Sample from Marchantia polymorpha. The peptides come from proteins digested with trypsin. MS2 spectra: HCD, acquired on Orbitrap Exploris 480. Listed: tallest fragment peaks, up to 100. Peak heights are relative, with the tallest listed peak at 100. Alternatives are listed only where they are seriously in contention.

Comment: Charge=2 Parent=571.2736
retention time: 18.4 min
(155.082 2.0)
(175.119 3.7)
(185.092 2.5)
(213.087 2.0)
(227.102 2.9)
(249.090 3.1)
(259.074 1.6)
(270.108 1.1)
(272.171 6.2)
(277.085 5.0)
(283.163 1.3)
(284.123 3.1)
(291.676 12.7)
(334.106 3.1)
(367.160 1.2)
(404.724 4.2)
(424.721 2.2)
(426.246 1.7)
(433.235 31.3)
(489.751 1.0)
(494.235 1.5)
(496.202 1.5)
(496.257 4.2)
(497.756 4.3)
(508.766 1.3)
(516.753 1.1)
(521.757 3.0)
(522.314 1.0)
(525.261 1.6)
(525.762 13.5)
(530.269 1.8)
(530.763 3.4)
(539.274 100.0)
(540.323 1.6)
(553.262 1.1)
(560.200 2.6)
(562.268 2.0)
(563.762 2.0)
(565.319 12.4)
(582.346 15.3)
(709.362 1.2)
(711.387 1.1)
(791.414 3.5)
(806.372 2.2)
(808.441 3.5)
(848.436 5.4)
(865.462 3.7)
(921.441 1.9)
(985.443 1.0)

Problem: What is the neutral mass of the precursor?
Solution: Using (m/z − 1.00728) × 2, the mass is 1140.533 Da.

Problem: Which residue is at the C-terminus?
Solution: Arginine (R).

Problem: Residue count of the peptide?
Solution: A total of 10 residues.

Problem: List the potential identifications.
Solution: M(+15.99)EGPEPGRPR [high]

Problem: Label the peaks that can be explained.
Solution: 175.119 [y1], 272.171 [y2], 582.346 [y5], 291.676 [y5^2], 711.387 [y6], 808.441 [y7], 404.724 [y7^2], 865.462 [y8], 433.235 [y8^2], 497.756 [y9^2], 277.085 [b2], 334.106 [b3], 560.200 [b5], 565.319 [y5-17], 283.163 [y5-17^2], 791.414 [y7-17], 848.436 [y8-17], 424.721 [y8-17^2], 213.087 [b2-64], 259.074 [b2-18], 270.108 [b3-64], 367.160 [b4-64], 496.202 [b5-64], 806.372 [b8-64], 249.090 [a2], 539.274 [precursor-64^2], 562.268 [precursor-18^2], 155.082 [int(GP)], 227.102 [int(PE)], 284.123 [int(EGP)]

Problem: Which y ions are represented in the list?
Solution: y1, y2, y5, y6, y7, y8 and y9.

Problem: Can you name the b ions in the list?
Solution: b2, b3 and b5.

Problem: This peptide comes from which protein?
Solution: Agenet domain-containing protein (AXG93_3893s1370, A0A176WAB5), residues 733 to 742 (not unique: other genes encoding it, 1).